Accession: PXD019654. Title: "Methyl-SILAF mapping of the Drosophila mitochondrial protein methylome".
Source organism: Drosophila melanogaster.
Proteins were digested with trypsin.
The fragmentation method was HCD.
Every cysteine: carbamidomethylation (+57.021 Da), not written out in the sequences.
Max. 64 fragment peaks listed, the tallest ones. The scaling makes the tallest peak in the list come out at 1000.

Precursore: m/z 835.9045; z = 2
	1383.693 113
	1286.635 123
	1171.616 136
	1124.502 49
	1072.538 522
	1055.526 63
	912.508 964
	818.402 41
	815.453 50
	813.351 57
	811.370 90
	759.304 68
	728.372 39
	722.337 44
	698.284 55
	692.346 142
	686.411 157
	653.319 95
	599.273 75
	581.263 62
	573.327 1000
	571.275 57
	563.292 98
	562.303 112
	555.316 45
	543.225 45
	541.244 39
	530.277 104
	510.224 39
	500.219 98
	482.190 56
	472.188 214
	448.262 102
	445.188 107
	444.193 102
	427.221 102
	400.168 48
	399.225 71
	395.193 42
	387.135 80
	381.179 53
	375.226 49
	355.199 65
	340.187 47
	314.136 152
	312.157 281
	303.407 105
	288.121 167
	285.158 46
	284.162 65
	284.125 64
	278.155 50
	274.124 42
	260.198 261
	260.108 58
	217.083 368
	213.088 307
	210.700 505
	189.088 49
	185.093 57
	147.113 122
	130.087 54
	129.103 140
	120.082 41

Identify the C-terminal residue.
K, lysine.

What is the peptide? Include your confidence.
1. TDAPDVCPEIPTDIK [high, 99%]

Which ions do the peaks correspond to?
y1-H2O 129.103, y1-NH3 130.087, y1 147.113, int. PD-CO 185.093, a2 189.088, int. PD 213.088, b2 217.083, int. VC 260.108, y2 260.198, int. DAP 284.125, b3 288.121, int. PDV 312.157, int. PTD 314.136, int. PEI 340.187, y3 375.226, int. CPE 387.135, y7-H2O^2 399.225, int. IPTD 427.221, int. PDVC 472.188, b5-H2O 482.190, int. CPEI 500.219, y5-H2O 555.316, a6 571.275, y5 573.327, b6-H2O 581.263, b6 599.273, int. PEIPTD 653.319, y6 686.411, y12^2 692.346, int. PDVCPE 698.284, b7 759.304, y7 815.453, y8 912.508, y9 1072.538, y10 1171.616, y11 1286.635, y12 1383.693

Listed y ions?
y1, y2, y3, y5, y6, y7, y8, y9, y10, y11 and y12.

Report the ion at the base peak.
At m/z 573.327 the ion is y5, which denotes the last 5 residues (PTDIK), charge 1+.

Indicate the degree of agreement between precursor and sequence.
Theoretical m/z = 835.9007, thus error = +4.5 ppm.

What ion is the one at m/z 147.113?
The annotation at m/z 147.113 is y1, which stands for the last residue (K), charge 1+.